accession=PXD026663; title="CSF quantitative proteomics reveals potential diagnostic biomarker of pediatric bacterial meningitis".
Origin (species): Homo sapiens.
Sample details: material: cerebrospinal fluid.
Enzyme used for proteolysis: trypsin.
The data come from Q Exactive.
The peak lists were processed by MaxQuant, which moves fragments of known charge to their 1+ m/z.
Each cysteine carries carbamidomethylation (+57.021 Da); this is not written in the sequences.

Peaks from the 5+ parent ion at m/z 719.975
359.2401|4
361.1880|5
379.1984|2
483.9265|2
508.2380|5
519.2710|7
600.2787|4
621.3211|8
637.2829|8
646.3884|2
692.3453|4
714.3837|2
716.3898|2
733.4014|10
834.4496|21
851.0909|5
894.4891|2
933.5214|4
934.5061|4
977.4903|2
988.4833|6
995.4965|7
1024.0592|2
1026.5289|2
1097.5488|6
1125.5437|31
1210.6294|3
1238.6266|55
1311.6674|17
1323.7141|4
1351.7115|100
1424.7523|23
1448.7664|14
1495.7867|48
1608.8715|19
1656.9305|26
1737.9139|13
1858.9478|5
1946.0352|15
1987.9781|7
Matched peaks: 359.2401: y3, 379.1984: internal PPPS, 508.2380: internal PPPSE, 519.2710: y4, 637.2829: internal PPPSEE, 733.4014: y6, 834.4496: y7, 933.5214: y8, 977.4903: y17 2+, 988.4833: b9, 1026.5289: b28 3+, 1097.5488: a10, 1125.5437: b10, 1210.6294: a11, 1238.6266: b11, 1311.6674: y11, 1323.7141: a12, 1351.7115: b12, 1424.7523: y12, 1448.7664: b13, 1495.7867: y13, 1608.8715: y14, 1737.9139: y15, 1858.9478: b17, 1987.9781: b18
Likeliest peptide: SGNTFRPEVHLLPPPSEELALNELVTLTCLAR, carrying a sodium ion in place of a proton (+21.982 Da) at an undetermined site - probable
Observed mass: 3594.839 Da